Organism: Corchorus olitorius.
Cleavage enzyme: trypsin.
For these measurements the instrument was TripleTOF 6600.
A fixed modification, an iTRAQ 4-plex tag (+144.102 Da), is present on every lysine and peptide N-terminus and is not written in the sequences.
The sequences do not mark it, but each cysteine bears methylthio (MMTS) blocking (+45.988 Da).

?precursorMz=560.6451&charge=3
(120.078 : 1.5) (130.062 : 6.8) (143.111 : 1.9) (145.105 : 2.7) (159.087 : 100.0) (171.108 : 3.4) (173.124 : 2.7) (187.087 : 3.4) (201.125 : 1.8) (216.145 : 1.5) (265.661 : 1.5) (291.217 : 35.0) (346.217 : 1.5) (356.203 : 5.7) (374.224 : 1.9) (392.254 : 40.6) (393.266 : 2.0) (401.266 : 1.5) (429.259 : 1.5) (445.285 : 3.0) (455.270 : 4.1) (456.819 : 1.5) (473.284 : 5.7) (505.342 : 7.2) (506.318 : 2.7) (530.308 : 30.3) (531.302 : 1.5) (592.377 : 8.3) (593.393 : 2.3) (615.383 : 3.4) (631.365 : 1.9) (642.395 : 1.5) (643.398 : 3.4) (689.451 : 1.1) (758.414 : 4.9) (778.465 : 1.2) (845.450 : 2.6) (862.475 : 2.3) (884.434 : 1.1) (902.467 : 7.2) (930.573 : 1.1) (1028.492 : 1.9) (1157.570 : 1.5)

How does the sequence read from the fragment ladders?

The neutral mass calculated from the precursor m/z 560.6451 and charge 3+ is 1678.913 Da.

y ladder as read from the C-terminus, with water plus a proton (19.018) as the base:
y1 291.217: +272.199 = K(+144.10)
y3 505.342: +214.125 = tentatively L/I + T, order unknown
y4 592.377: +87.035 = S
y5 778.465: +186.088 = W
Step from the last y ion to MH+: 901.46 = a stretch of undetermined residues

b ladder from the N-terminus, baseline proton = 1.007:
b1 216.145: +215.138 = A with the terminal +144.10
b? 473.284: +257.139 = tentatively R + T, order unknown
b? 530.308: +57.024 = G
b? 643.398: +113.090 = L/I
b? 758.414: +115.016 = D
b? 845.450: +87.036 = S
b? 902.467: +57.017 = G

What the steps support is A[257.139]GLDSGWS[214.125]K; they leave the rest open. Leu and Ile weigh the same, so both are written L.

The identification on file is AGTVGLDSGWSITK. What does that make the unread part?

257.139: GTV, 257.138 by calculation
214.125: IT, 214.132 by calculation
Total: 1678.913 Da calculated, 1678.913 Da from the precursor.

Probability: 0.99
Ions assigned:
b1 216.145
y1 291.217
a3 346.217
b3-18 356.203
b4-18 455.270
b4 473.284
y3 505.342
b5 530.308
y4 592.377
b6 643.398
b7 758.414
y5 778.465
b8 845.450
b9 902.467
b11-18 1157.570